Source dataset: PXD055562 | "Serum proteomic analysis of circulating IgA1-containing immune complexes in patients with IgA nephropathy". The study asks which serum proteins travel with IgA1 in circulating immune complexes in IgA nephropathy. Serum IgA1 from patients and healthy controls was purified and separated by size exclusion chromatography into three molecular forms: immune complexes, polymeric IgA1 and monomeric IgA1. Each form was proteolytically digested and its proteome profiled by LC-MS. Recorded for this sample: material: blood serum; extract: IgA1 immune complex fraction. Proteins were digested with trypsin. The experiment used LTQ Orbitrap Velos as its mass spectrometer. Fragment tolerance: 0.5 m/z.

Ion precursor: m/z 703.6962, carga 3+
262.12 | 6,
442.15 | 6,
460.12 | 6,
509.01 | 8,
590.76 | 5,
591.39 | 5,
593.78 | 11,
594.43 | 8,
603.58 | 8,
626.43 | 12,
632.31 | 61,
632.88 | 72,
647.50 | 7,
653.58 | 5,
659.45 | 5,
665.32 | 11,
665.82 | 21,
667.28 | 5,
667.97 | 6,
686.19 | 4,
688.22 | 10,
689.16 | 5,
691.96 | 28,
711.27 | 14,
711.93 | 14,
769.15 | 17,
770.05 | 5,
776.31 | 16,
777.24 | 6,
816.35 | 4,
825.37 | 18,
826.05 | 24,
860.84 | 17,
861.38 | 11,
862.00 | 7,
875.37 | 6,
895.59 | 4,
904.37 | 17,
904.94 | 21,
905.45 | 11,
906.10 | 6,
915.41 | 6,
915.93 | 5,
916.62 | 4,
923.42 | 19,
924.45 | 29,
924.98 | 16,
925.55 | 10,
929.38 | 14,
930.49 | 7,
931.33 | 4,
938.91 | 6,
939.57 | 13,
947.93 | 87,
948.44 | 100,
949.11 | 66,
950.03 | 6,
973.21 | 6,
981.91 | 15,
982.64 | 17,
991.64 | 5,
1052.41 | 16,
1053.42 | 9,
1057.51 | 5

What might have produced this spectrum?
VYPGTEKSTEGGQSLDSLIK
Conf.: 99%

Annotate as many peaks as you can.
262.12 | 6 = ?,
442.15 | 6 = ?,
460.12 | 6 = ?,
509.01 | 8 = ?,
590.76 | 5 = ?,
591.39 | 5 = ?,
593.78 | 11 = ?,
594.43 | 8 = ?,
603.58 | 8 = ?,
626.43 | 12 = ?,
632.31 | 61 = ?,
632.88 | 72 = ?,
647.50 | 7 = b6,
653.58 | 5 = ?,
659.45 | 5 = ?,
665.32 | 11 = ?,
665.82 | 21 = ?,
667.28 | 5 = ?,
667.97 | 6 = ?,
686.19 | 4 = ?,
688.22 | 10 = y6,
689.16 | 5 = y6 13C,
691.96 | 28 = ?,
711.27 | 14 = b14++,
711.93 | 14 = ?,
769.15 | 17 = ?,
770.05 | 5 = ?,
776.31 | 16 = ?,
777.24 | 6 = ?,
816.35 | 4 = ?,
825.37 | 18 = b16++,
826.05 | 24 = ?,
860.84 | 17 = ?,
861.38 | 11 = ?,
862.00 | 7 = ?,
875.37 | 6 = y17++,
895.59 | 4 = ?,
904.37 | 17 = ?,
904.94 | 21 = ?,
905.45 | 11 = ?,
906.10 | 6 = ?,
915.41 | 6 = ?,
915.93 | 5 = ?,
916.62 | 4 = ?,
923.42 | 19 = ?,
924.45 | 29 = y18++,
924.98 | 16 = ?,
925.55 | 10 = ?,
929.38 | 14 = ?,
930.49 | 7 = ?,
931.33 | 4 = ?,
938.91 | 6 = ?,
939.57 | 13 = ?,
947.93 | 87 = ?,
948.44 | 100 = ?,
949.11 | 66 = ?,
950.03 | 6 = ?,
973.21 | 6 = ?,
981.91 | 15 = b19++,
982.64 | 17 = ?,
991.64 | 5 = ?,
1052.41 | 16 = ?,
1053.42 | 9 = ?,
1057.51 | 5 = ?

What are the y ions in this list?
y6, y17 and y18.

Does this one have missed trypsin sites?
1 found, after K7.

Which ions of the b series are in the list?
b6, b14, b16 and b19.